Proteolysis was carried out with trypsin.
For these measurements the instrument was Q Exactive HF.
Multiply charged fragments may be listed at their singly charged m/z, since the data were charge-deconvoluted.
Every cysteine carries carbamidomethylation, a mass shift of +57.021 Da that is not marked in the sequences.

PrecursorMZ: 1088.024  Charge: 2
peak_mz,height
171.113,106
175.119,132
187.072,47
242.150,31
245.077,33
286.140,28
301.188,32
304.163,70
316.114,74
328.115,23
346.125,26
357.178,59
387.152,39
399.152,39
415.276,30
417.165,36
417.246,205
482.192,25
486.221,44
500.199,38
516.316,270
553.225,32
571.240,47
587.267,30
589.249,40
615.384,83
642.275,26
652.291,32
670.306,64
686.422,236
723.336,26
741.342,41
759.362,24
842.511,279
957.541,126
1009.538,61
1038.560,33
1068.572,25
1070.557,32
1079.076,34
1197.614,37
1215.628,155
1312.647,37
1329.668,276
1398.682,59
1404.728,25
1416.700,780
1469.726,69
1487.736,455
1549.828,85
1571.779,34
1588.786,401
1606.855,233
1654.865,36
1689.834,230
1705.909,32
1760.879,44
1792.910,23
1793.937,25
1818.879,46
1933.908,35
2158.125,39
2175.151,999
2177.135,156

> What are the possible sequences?
AVADETTASNEEDGVAVVLER
Estimated confidence: confident, 99%
Alternatives: none close

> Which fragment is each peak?
175.119 (y1) | 304.163 (y2) | 417.246 (y3) | 516.316 (y4) | 615.384 (y5) | 686.422 (y6) | 842.511 (y8) | 957.541 (y9) | 1215.628 (y11) | 1329.668 (y12) | 1416.700 (y13) | 1487.736 (y14) | 1588.786 (y15) | 1689.834 (y16) | 1818.879 (y17) | 1933.908 (y18) | 171.113 (b2) | 242.150 (b3) | 357.178 (b4) | 486.221 (b5) | 587.267 (b6) | 759.362 (b8) | 1068.572 (y10-H2O) | 1197.614 (y11-H2O) | 1312.647 (y12-NH3) | 1398.682 (y13-H2O) | 1469.726 (y14-H2O) | 670.306 (b7-H2O) | 741.342 (b8-H2O) | 187.072 (internal AD) | 245.077 (internal DE) | 286.140 (internal VAD) | 316.114 (internal ADE) | 328.115 (internal DET-H2O) | 346.125 (internal DET) | 417.165 (internal ADET)

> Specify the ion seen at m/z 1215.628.
The signal at m/z 1215.628 is annotated y11: the last 11 residues (EEDGVAVVLER), charge 1+.

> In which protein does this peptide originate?
Sugar phosphatase YidA (yidA, A0ABY3Z1Z1), residues 257 to 277.

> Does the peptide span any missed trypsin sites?
No site was missed.

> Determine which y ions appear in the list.
y1, y2, y3, y4, y5, y6, y8, y9, y11, y12, y13, y14, y15, y16, y17 and y18.